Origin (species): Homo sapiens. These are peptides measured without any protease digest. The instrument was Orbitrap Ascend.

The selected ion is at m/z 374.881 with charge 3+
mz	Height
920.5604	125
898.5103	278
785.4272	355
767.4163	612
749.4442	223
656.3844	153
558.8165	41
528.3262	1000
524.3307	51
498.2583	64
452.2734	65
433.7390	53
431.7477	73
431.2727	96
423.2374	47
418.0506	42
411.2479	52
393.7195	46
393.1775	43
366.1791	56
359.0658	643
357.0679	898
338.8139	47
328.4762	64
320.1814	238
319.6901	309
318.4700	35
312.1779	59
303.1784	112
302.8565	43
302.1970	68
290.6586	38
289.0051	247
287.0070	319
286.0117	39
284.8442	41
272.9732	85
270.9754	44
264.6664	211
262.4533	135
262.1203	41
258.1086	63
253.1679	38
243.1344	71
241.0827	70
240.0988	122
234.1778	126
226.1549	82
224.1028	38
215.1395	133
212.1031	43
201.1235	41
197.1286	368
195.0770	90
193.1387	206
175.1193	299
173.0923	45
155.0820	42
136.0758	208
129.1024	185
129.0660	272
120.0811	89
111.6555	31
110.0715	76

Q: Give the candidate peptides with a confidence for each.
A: (pyro)-QILEQPKQR
Probability correct: 99%

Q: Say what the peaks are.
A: 528.3262 y_4; 767.4163 y_6-18; 197.1286 a_2; 785.4272 y_6; 175.1193 y_1; 898.5103 y_7; 320.1814 y_5-17(2+); 264.6664 y_4(2+); 656.3844 y_5; 303.1784 y_2; 431.2727 y_3

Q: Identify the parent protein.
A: Nuclear factor NF-kappa-B p105 subunit (NFKB1, P19838), residues 45 to 53.

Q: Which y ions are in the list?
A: y1, y2, y3, y4, y5, y6 and y7.